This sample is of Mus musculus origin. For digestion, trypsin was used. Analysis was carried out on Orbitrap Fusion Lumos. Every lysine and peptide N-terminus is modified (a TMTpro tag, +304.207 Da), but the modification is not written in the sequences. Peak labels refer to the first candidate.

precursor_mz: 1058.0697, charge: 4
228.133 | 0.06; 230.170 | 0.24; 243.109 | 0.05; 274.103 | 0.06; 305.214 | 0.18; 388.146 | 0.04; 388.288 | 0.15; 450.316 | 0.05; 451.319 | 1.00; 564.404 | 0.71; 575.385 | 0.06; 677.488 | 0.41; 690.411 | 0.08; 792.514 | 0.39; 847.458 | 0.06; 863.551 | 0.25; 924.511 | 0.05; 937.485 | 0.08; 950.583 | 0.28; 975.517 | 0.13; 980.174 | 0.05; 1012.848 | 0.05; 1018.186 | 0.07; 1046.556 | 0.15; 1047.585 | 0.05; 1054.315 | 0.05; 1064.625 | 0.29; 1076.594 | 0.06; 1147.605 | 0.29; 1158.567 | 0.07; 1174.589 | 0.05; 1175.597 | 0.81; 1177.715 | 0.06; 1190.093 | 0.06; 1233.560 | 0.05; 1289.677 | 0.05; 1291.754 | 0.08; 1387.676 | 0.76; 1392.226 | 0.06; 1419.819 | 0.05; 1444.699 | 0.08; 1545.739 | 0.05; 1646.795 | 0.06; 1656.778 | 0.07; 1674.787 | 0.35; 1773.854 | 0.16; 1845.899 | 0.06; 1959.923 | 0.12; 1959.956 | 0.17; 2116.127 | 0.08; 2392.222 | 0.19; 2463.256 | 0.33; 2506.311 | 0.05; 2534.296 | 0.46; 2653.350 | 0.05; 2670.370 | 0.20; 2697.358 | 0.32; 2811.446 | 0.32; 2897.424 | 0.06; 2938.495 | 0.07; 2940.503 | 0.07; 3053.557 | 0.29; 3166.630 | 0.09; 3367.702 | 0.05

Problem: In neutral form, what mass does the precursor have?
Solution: 4228.250 Da, found by subtracting 1.00728 from the m/z and multiplying the difference by 4.

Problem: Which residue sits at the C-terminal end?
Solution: K, that is, lysine.

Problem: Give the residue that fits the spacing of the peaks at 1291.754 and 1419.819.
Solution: gap=128.065; residue=glutamine (Q); residue mass=128.059

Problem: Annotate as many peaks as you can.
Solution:
451.32 y1 +K
564.40 y2 +L
677.49 y3 +L
792.51 y4 +D
863.55 y5 +A
950.58 y6 +S
1064.63 y7 +N
1177.72 y8 +L
1291.75 y9 +N
1419.82 y10 +Q
847.46 b4
975.52 b5 +Q
1046.56 b6 +A
1175.60 b7 +E
1387.68 b9 +PD
1444.70 b10 +G
1545.74 b11 +T
1674.79 b12 +E
1773.85 b13 +V
1959.92 b15 +AD
2392.22 b16 +K
2463.26 b17 +A
2534.30 b18 +A
2697.36 b19 +Y
937.49 b20 3+ +L
2938.50 b21 +Q
980.17 b21 3+
1018.19 b22 3+ +N
1158.57 b7-NH3
1656.78 b12-H2O
1147.61 a7
1646.80 a12
2506.31 a18
228.13 int(NL)
243.11 int(QN)
274.10 int(DGT)
388.15 int(NSAD)
575.39 int(KAA)
690.41 int(ADKA)
305.21 whole tag

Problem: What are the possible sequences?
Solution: QREEQAEPDGTEVADKAAYLQNLNSADLLK (confident, 99%)

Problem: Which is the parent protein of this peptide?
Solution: Myosin-1 (Myh1, Q5SX40), residues 371 to 400.